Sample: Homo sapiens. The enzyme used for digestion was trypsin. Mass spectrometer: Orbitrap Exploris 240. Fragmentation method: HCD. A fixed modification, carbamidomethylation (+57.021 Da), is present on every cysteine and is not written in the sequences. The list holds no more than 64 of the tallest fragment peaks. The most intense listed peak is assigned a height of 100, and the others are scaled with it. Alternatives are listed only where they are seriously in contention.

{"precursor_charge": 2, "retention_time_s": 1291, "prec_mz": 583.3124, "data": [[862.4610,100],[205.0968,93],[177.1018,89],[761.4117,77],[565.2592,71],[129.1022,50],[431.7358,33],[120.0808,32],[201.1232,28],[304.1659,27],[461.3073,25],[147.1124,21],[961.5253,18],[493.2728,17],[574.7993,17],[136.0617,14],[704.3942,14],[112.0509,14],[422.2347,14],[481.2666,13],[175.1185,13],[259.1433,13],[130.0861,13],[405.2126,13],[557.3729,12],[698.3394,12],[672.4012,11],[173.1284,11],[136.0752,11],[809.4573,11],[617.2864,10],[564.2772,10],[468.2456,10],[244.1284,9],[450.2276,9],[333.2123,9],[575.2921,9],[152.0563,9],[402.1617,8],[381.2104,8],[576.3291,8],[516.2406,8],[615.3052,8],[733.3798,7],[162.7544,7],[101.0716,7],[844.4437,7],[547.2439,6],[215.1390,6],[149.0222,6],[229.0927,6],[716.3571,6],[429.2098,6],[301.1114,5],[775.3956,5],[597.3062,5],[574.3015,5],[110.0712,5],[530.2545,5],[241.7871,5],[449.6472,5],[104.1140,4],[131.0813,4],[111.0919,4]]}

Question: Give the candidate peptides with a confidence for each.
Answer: GFVTGGADKSVK (99%)

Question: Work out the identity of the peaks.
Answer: 147.1124 -> y1; 333.2123 -> y3; 461.3073 -> y4; 576.3291 -> y5; 704.3942 -> y7; 761.4117 -> y8; 381.2104 -> y8 2+; 862.4610 -> y9; 431.7358 -> y9 2+; 961.5253 -> y10; 481.2666 -> y10 2+; 205.0968 -> b2; 304.1659 -> b3; 405.2126 -> b4; 129.1022 -> y1-H2O; 130.0861 -> y1-NH3; 844.4437 -> y9-H2O; 177.1018 -> a2; 574.3015 -> p-H2O 2+; 574.7993 -> p-NH3 2+; 173.1284 -> int VT-CO; 201.1232 -> int VT; 244.1284 -> int DK; 301.1114 -> int GGAD; 120.0808 -> Imm-F

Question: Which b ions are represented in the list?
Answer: b2, b3 and b4.

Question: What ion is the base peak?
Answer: Identity of m/z 862.4610: y9 - the last 9 residues (TGGADKSVK), charge 1+.